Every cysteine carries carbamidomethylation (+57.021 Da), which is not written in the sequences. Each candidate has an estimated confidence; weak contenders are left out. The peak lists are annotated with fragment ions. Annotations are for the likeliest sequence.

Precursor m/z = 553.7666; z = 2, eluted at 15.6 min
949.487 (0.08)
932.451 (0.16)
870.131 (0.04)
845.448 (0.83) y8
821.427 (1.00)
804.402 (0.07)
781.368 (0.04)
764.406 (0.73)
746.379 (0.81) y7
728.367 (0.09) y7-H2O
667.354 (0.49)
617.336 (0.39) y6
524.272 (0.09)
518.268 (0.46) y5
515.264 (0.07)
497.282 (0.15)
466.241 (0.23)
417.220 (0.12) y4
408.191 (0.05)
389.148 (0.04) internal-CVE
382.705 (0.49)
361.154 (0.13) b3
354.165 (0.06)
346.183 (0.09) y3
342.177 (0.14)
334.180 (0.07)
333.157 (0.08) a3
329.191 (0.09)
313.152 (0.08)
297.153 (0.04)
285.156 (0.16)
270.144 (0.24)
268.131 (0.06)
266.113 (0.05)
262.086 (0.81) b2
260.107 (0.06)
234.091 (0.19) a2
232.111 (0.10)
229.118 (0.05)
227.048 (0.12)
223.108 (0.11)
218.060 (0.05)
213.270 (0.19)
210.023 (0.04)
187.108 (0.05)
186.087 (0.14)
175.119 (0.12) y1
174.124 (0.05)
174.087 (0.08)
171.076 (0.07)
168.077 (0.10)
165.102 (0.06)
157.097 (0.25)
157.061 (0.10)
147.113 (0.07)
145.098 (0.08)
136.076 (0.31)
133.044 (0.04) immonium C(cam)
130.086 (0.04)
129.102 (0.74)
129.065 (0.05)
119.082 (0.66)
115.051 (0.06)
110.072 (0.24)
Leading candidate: TCVEVTAGNR 0.99
Formula: C43H75N15O17S | Precursor mass error: +0.0 ppm | Intensity explained: 33% | Bonds covered: 7 of 9 | Protein match: Structural maintenance of chromosomes protein 3 (SMC3, Q9UQE7) | Precursor neutral mass: 1105.519 Da | Cleavage: one end was not made by the enzyme | Order not shown by the fragments: T1-C2, G8-N9

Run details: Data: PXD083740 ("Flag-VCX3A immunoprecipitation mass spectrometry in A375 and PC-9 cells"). Biological source: Homo sapiens. Conditions of this sample: material: nuclear extract; genotype: doxycycline-inducible 3xFlag-VCX3A; extract: anti-Flag immunoprecipitate. Protein digestion was performed with trypsin. These are HCD spectra acquired on Q Exactive HF.